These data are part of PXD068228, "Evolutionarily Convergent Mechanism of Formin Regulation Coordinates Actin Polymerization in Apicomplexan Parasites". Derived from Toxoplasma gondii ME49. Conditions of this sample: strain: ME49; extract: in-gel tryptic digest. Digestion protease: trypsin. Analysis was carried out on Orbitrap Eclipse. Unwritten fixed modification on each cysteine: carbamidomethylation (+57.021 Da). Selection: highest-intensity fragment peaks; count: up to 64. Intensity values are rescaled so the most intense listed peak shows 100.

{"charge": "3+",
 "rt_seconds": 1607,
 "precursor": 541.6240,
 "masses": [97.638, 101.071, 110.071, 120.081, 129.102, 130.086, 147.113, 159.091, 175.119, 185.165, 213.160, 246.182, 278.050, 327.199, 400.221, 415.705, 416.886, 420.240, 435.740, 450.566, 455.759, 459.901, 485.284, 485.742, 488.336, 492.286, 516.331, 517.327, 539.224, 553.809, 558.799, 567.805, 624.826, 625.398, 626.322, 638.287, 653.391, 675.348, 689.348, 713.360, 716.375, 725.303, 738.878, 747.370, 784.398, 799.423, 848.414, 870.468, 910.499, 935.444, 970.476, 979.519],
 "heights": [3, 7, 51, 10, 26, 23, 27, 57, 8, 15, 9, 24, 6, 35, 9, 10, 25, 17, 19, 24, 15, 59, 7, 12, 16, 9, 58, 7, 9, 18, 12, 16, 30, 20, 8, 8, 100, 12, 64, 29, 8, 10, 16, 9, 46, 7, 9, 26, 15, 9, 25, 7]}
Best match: RLFVHWASHNEVK - confident, 99%
Modifications: none
Formula: C75H111N23O18
Calculated monoisotopic mass: 1621.8477 Da
Error: +1.5 ppm
Intensity explained: 69%
Assignments: 110.07 = imm. H; 120.08 = imm. F; 129.10 = y1-H2O+; 130.09 = y1-NH3+; 147.11 = y1+; 159.09 = imm. W; 246.18 = y2+; 327.20 = b5++; 420.24 = b6++; 455.76 = b7++; 485.74 = y8++; 488.34 = a4+; 516.33 = b4+; 558.80 = b9-H2O++; 567.81 = b9++; 624.83 = b10++; 625.40 = a5+; 626.32 = y5+; 653.39 = b5+; 689.35 = b11++; 713.36 = y6+; 738.88 = b12++; 784.40 = y7+; 910.50 = b7+; 970.48 = y8+; 979.52 = b8-H2O+